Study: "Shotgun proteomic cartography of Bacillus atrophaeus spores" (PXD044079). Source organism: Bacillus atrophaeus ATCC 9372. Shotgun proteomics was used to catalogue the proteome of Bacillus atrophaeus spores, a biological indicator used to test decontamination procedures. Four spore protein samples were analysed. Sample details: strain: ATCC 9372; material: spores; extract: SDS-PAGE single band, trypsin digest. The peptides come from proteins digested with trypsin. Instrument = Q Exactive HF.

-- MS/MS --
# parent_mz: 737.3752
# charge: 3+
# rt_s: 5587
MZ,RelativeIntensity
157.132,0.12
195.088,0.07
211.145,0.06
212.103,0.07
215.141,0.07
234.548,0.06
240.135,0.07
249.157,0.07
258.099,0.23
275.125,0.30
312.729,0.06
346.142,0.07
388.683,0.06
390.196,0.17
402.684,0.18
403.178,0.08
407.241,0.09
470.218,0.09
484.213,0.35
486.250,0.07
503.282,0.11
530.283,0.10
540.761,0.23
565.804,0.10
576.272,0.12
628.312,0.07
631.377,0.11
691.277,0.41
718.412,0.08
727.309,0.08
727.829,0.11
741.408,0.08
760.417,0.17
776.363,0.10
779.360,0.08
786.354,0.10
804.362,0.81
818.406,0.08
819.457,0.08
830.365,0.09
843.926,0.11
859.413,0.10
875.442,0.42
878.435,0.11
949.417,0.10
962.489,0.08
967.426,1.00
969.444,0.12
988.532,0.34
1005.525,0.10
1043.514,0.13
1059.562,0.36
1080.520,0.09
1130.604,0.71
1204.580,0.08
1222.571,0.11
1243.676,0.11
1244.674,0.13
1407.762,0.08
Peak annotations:
y3 +NEK	390.196
y4 +L	503.282
y5 +K	631.377
y6 +E	760.417
y7 +D	875.442
y8 +L	988.532
y9 +A	1059.562
y9++	530.283
y10 +A	1130.604
y10++	565.804
y11 +I	1243.676
b2 +HH	275.125
b6	691.277
b6++	346.142
b7 +I	804.362
b7++	402.684
b8 +Y	967.426
b8++	484.213
b9 +I	1080.520
b9++	540.761
b10++ +A	576.272
b11 +A	1222.571
y4-NH3	486.250
b7-H2O	786.354
b8-H2O	949.417
b11-H2O	1204.580
a7	776.363
y11 isotope	1244.674
Leading candidate: HHSDVDIYIAALDEKLNEK (prob. 99%)
Formula: C97H152N26O33; Monoisotopic mass: 2209.1015 Da; Explained intensity: 71%; Bond coverage: 12 of 18; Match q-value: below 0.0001; Protein match: Uracil phosphoribosyltransferase (upp, A0ABM5M1W8); Neutral mass: 2209.104 Da; Order not shown by the fragments: S3-D6, N17-K19